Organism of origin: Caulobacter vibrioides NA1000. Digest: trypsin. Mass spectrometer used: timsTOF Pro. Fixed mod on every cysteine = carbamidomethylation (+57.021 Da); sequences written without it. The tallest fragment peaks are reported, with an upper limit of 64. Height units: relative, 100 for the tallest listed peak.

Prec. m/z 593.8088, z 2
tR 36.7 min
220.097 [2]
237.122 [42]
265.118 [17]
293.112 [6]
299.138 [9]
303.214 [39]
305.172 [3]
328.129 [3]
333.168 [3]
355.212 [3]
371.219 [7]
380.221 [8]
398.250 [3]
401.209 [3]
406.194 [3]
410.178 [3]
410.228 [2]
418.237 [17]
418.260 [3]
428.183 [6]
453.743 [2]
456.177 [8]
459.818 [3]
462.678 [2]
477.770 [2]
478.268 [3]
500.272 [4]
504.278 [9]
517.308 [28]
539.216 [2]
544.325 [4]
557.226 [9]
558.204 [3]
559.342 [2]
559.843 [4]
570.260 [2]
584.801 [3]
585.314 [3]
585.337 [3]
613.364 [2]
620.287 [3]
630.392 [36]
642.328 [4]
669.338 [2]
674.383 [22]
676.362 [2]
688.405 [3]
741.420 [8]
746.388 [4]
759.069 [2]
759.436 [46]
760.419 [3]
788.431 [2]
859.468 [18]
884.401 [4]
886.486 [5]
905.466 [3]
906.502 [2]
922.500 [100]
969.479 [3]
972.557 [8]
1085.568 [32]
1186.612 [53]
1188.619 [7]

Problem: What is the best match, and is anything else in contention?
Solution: TYYELVDKR
Confidence: high

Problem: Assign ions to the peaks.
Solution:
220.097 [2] [?]
237.122 [42] [a2]
265.118 [17] [b2]
293.112 [6] [YE internal]
299.138 [9] [?]
303.214 [39] [y2]
305.172 [3] [?]
328.129 [3] [?]
333.168 [3] [?]
355.212 [3] [?]
371.219 [7] [y6-H2O++]
380.221 [8] [y6++]
398.250 [3] [?]
401.209 [3] [y3-NH3]
406.194 [3] [YEL internal]
410.178 [3] [b3-H2O]
410.228 [2] [?]
418.237 [17] [y3]
418.260 [3] [?]
428.183 [6] [b3]
453.743 [2] [?]
456.177 [8] [YYE internal]
459.818 [3] [?]
462.678 [2] [?]
477.770 [2] [?]
478.268 [3] [?]
500.272 [4] [?]
504.278 [9] [?]
517.308 [28] [y4]
539.216 [2] [b4-H2O]
544.325 [4] [?]
557.226 [9] [b4]
558.204 [3] [?]
559.342 [2] [?]
559.843 [4] [?]
570.260 [2] [?]
584.801 [3] [p-H2O++]
585.314 [3] [?]
585.337 [3] [?]
613.364 [2] [y5-NH3]
620.287 [3] [?]
630.392 [36] [y5]
642.328 [4] [?]
669.338 [2] [?]
674.383 [22] [?]
676.362 [2] [?]
688.405 [3] [?]
741.420 [8] [y6-H2O]
746.388 [4] [?]
759.069 [2] [?]
759.436 [46] [y6]
760.419 [3] [?]
788.431 [2] [?]
859.468 [18] [?]
884.401 [4] [b7]
886.486 [5] [?]
905.466 [3] [y7-NH3]
906.502 [2] [?]
922.500 [100] [y7]
969.479 [3] [?]
972.557 [8] [?]
1085.568 [32] [y8]
1186.612 [53] [p]
1188.619 [7] [?]

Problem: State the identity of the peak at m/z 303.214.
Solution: The ion observed at m/z 303.214 is y2. It represents the last 2 residues (KR), charge 1+.